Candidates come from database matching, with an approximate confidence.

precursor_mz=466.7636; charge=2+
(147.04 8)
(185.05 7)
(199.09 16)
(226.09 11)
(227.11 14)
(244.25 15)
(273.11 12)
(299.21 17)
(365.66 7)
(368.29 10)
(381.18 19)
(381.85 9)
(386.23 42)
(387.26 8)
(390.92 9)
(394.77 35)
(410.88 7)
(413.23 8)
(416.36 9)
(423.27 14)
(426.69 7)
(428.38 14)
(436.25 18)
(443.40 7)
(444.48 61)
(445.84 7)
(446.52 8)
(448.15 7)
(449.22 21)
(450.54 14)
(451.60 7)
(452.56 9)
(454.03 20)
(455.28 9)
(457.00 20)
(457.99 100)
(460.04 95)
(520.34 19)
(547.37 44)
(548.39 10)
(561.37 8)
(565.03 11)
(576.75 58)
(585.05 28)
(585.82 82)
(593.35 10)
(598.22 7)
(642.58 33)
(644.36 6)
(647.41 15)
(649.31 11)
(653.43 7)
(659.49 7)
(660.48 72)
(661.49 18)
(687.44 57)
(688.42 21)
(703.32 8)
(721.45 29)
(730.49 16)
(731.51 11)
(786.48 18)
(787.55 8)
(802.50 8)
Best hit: unidentified

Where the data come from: The sample was sourced from Mus musculus. MS/MS acquired on LTQ Orbitrap Elite. MS2 resolution: low (0.5 m/z tolerance).